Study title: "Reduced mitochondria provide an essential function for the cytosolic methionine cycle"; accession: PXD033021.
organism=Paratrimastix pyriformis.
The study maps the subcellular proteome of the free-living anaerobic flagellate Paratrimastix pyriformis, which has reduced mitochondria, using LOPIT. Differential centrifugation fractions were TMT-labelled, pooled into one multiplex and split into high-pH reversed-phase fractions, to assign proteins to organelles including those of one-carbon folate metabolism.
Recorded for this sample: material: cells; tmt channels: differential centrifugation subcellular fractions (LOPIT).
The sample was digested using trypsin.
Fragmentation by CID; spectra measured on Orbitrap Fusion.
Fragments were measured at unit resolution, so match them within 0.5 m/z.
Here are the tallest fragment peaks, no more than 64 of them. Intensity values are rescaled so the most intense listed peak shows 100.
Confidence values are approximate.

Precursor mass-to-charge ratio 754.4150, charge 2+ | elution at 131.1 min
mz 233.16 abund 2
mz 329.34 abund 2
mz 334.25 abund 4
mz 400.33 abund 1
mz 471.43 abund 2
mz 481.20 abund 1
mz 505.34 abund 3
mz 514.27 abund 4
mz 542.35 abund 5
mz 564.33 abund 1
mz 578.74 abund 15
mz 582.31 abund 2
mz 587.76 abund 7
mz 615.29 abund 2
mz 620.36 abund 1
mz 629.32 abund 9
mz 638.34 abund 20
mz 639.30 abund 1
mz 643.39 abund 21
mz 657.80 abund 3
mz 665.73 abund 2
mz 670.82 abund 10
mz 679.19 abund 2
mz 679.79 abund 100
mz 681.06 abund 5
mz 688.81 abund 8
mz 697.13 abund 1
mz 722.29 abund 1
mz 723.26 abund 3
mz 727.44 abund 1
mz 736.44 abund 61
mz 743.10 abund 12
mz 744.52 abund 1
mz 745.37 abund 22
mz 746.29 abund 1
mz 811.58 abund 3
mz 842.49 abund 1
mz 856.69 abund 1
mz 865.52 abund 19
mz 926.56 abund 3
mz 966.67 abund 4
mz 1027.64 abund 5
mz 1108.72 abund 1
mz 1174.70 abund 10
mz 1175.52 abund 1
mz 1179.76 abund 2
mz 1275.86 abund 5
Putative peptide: [TMT6plex]-VAAATPADTFTTL
Certainty: 0.99
Mods: a TMT 6/10/11-plex tag on the N-terminus; Precursor mass error: +1.4 ppm; Bond coverage: 10 of 12; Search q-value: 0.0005; Protein: Autophagy-related protein 27 (PAPYR_4120, A0ABQ8UKJ7); Cleavage: one end was not made by the enzyme; Residues the ladder does not order: P6-A7, T12-L13
What each peak is:
mz 233.16 abund 2 = ?
mz 329.34 abund 2 = b1
mz 334.25 abund 4 = y3
mz 400.33 abund 1 = b2
mz 471.43 abund 2 = b3
mz 481.20 abund 1 = ?
mz 505.34 abund 3 = ?
mz 514.27 abund 4 = ?
mz 542.35 abund 5 = b4
mz 564.33 abund 1 = ?
mz 578.74 abund 15 = ?
mz 582.31 abund 2 = ?
mz 587.76 abund 7 = ?
mz 615.29 abund 2 = ?
mz 620.36 abund 1 = ?
mz 629.32 abund 9 = ?
mz 638.34 abund 20 = ?
mz 639.30 abund 1 = ?
mz 643.39 abund 21 = b5
mz 657.80 abund 3 = ?
mz 665.73 abund 2 = ?
mz 670.82 abund 10 = ?
mz 679.19 abund 2 = ?
mz 679.79 abund 100 = ?
mz 681.06 abund 5 = ?
mz 688.81 abund 8 = ?
mz 697.13 abund 1 = ?
mz 722.29 abund 1 = ?
mz 723.26 abund 3 = ?
mz 727.44 abund 1 = ?
mz 736.44 abund 61 = ?
mz 743.10 abund 12 = ?
mz 744.52 abund 1 = ?
mz 745.37 abund 22 = precursor-H2O++
mz 746.29 abund 1 = ?
mz 811.58 abund 3 = b7
mz 842.49 abund 1 = ?
mz 856.69 abund 1 = ?
mz 865.52 abund 19 = y8
mz 926.56 abund 3 = b8
mz 966.67 abund 4 = y9
mz 1027.64 abund 5 = b9
mz 1108.72 abund 1 = ?
mz 1174.70 abund 10 = b10
mz 1175.52 abund 1 = b10 iso1
mz 1179.76 abund 2 = y12
mz 1275.86 abund 5 = b11